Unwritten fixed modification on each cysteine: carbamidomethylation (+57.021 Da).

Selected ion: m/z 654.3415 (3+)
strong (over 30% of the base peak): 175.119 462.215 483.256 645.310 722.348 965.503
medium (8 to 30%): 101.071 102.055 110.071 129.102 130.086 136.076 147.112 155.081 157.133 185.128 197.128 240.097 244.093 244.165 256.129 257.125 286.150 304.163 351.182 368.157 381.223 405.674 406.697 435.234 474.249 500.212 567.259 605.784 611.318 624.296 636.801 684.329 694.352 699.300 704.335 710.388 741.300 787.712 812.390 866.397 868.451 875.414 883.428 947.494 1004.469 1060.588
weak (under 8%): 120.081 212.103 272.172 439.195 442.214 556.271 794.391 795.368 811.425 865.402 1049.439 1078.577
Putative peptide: ALDQQQQALPGTVTEHPK
Chance of being right: 99%
Alternative assignments: n/a
Precursor error: +0.6 ppm; Bonds covered: 13 of 17; Precursor neutral mass: 1960.003 Da
Peak annotations: 101.07 is Imm-Q, 102.06 is Imm-E, 110.07 is Imm-H, 129.10 is y1-H2O, 130.09 is y1-NH3, 147.11 is y1, 155.08 is int. PG, 157.13 is a2, 185.13 is b2, 244.09 is int. DQ, 244.17 is y2, 256.13 is int. PGT, 257.13 is int. QQ, 368.16 is int. TEH, 381.22 is y3, 474.25 is y9-H2O(2+), 483.26 is y9(2+), 500.21 is int. DQQQ, 556.27 is b5, 611.32 is y5, 684.33 is b6, 710.39 is y6, 795.37 is b7-NH3, 811.43 is y7, 812.39 is b7, 866.40 is b8-NH3, 868.45 is y8, 883.43 is b8, 947.49 is y9-H2O, 965.50 is y9, 1060.59 is y10-H2O, 1078.58 is y10

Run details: Sample source (organism): Homo sapiens. Conditions of this sample: material: ejaculated spermatozoa. The fragmentation method was HCD.